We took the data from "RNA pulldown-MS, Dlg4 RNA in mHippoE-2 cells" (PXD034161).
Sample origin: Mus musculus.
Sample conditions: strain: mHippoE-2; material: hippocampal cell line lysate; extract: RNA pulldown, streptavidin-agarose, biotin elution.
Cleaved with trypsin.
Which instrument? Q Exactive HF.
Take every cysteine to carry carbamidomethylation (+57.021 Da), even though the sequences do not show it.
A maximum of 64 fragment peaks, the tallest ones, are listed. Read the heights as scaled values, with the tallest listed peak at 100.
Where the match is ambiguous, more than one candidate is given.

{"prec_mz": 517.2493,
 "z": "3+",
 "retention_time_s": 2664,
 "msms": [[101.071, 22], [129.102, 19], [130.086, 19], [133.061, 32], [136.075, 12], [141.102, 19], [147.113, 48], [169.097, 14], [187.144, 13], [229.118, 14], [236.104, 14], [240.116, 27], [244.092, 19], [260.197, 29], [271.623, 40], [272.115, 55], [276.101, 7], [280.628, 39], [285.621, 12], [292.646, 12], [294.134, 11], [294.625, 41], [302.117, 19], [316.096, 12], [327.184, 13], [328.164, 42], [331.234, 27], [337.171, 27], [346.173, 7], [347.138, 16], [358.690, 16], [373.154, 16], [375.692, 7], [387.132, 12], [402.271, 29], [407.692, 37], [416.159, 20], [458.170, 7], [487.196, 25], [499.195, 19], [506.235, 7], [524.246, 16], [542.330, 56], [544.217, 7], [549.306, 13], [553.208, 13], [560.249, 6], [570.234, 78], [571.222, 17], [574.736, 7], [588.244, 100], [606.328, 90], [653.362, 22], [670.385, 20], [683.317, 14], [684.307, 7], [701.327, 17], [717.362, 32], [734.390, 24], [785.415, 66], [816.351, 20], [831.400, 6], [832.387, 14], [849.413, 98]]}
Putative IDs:
  APGM[Oxidation]NTIDQGM[Oxidation]AALK, near certain, 98%
Calculated mass: 1548.7276 Da
Explained intensity: 65%
Bond coverage: 12 of 14
From protein: YTH domain-containing family protein 2 (Ythdf2, Q91YT7)
Species: Mus musculus
Residues whose order the peaks leave open: A1-P2, G3-M4
Annotated peaks: 147.113 = y(1) | 260.197 = y(2) | 331.234 = y(3) | 402.271 = y(4) | 549.306 = y(5) | 606.328 = y(6) | 734.390 = y(7) | 849.413 = y(8) | 169.097 = b(2) | 373.154 = b(4) | 487.196 = b(5) | 588.244 = b(6) | 701.327 = b(7) | 816.351 = b(8) | 129.102 = y(1)-H2O | 130.086 = y(1)-NH3 | 542.330 = y(6)-CH4SO | 670.385 = y(7)-CH4SO | 717.362 = y(7)-NH3 | 785.415 = y(8)-CH4SO | 831.400 = y(8)-H2O | 832.387 = y(8)-NH3 | 524.246 = b(6)-CH4SO | 570.234 = b(6)-H2O | 571.222 = b(6)-NH3 | 683.317 = b(7)-H2O | 684.307 = b(7)-NH3 | 141.102 = a(2) | 560.249 = a(6) | 229.118 = int(ID) | 244.092 = int(DQ) | 276.101 = int(GM[Oxidation]A) | 302.117 = int(PGM[Oxidation]) | 347.138 = int(GM[Oxidation]AA) | 416.159 = int(PGM[Oxidation]N) | 101.071 = immonium Q